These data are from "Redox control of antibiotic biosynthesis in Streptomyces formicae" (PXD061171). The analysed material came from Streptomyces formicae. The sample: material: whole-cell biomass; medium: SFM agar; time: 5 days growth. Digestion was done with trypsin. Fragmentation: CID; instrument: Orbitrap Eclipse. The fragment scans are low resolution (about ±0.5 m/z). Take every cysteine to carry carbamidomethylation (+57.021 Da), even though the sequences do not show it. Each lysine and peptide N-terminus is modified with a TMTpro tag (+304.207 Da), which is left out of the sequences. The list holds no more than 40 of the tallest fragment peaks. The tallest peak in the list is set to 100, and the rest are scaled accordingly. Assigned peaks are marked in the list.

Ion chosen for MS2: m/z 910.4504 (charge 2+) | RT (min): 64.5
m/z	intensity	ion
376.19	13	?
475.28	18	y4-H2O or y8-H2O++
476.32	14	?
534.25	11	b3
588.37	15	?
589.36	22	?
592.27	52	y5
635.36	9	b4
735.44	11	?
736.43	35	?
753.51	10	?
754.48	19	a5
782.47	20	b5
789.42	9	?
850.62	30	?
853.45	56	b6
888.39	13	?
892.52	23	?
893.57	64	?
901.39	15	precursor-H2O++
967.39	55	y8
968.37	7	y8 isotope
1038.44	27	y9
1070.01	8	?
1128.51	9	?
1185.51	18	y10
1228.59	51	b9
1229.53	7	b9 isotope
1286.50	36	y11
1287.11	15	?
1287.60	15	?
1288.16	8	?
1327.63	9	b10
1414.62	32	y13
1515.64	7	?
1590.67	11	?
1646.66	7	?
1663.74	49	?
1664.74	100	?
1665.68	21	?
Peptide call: TGATFAPYDVTCGR
Probability: 0.99
Elemental formula: C73[13C]7H123N19[15N]2O25S; Share of listed intensity explained: 46%; Bonds covered: 7 of 13; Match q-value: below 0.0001; Protein match: Ig-like domain repeat protein (KY5_5117, A0A291QFC0); Precursor neutral mass: 1818.886 Da; Stretches of unproven order: G2-A3, P7-D9, T11-R14